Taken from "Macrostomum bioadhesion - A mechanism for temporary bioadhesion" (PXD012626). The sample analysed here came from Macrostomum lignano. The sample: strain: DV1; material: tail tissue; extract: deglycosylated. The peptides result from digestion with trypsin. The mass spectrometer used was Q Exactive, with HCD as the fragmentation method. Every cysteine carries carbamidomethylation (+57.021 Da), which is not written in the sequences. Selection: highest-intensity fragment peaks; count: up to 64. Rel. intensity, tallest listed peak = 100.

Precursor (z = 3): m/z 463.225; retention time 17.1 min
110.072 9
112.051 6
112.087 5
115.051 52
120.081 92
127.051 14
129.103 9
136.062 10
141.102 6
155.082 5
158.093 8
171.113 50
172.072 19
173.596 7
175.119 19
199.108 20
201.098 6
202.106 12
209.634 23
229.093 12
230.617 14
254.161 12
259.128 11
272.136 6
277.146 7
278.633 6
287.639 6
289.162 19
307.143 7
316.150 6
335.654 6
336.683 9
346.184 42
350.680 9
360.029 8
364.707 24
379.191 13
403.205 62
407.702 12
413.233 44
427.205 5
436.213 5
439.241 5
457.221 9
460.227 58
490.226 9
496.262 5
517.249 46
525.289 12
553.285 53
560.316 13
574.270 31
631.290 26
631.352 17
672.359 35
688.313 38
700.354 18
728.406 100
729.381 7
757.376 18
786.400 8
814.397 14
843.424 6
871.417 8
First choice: RPGQGGFGGGGGGGGGR (prob. 99%)
PTMs: none; Molecular formula: C55H86N24O19; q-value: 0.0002
Labelled peaks: 175.119 -> y1 +R; 289.162 -> y3 +GG; 346.184 -> y4 +G; 173.596 -> y4++; 403.205 -> y5 +G; 202.106 -> y5++; 460.227 -> y6 +G; 230.617 -> y6++; 517.249 -> y7 +G; 259.128 -> y7++; 574.270 -> y8 +G; 287.639 -> y8++; 631.290 -> y9 +G; 316.150 -> y9++; 688.313 -> y10 +G; 254.161 -> b2 +RP; 439.241 -> b4 +GQ; 496.262 -> b5 +G; 553.285 -> b6 +G; 277.146 -> b6++; 700.354 -> b7 +F; 350.680 -> b7++; 757.376 -> b8 +G; 379.191 -> b8++; 814.397 -> b9 +G; 407.702 -> b9++; 871.417 -> b10 +G; 436.213 -> b10++; 158.093 -> y1-NH3; 272.136 -> y3-NH3; 427.205 -> b10-H2O++; 525.289 -> a6; 672.359 -> a7; 729.381 -> a8; 786.400 -> a9; 843.424 -> a10; 457.221 -> precursor-H2O+++; 115.051 -> internal GG; 155.082 -> internal PG; 172.072 -> internal GGG; 229.093 -> internal GGGG; 112.087 -> immonium R-NH3; 120.081 -> immonium F